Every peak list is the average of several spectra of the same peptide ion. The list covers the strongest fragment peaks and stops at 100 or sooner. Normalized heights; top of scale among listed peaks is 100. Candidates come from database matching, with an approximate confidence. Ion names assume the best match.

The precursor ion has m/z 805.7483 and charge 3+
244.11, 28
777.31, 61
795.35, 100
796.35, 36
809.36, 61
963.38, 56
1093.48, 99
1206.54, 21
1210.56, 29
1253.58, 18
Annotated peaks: {"809.36": "y7+", "1093.48": "y10+ +GNL", "1206.54": "y11+ +I", "795.35": "b7+", "963.38": "b9+ +PA", "777.31": "b7-H2O+", "796.35": "b7+ isotope"}
First choice: DSIQHTIPAVFIGNLNSFADQK, toss-up

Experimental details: The sample was sourced from Zea mays. The data were collected using HCD fragmentation. Fragment masses are of low resolution, good to about 0.5 m/z.